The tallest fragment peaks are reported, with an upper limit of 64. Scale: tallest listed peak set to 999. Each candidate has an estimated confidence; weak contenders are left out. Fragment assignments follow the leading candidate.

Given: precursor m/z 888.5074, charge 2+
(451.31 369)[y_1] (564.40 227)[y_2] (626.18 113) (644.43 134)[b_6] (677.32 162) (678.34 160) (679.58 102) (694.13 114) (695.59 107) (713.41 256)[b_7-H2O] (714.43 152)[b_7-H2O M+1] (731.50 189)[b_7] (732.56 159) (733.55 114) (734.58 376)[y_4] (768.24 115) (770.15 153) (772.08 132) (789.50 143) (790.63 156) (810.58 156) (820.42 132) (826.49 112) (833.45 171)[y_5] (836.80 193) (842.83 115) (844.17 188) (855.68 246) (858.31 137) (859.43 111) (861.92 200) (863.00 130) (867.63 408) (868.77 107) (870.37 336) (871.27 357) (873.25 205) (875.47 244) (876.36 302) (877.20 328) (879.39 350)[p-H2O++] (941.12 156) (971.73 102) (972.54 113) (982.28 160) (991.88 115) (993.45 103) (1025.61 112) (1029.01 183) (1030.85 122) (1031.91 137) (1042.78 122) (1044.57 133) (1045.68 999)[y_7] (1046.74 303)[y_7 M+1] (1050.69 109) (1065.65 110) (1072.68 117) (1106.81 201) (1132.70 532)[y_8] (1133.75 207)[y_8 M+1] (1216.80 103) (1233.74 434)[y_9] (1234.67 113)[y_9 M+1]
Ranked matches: {"NSDLLTSPDVGLLK[+304.2071]": "very strong, 99%"}
Modified residues: a TMTpro tag on K14 | Calculated mass: 1775.0001 Da | Precursor mass error: +0.1 ppm | Explained intensity: 38% | Backbone bonds with an ion: 7 of 13 | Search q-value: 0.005 | Source protein: Transcription factor Jun (JUN, P05412) | Position in protein: 57-70 | Species: Homo sapiens | Stretches of unproven order: N1-L5, P8-D9, G11-L12

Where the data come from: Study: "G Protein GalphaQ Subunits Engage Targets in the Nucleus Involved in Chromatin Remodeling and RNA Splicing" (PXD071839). Sample: Homo sapiens. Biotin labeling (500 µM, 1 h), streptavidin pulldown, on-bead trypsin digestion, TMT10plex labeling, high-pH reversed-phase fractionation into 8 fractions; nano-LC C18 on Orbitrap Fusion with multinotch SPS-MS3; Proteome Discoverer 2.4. The sample was digested using trypsin. Instrument: Orbitrap Fusion, CID. Fragment tolerance: 0.5 m/z.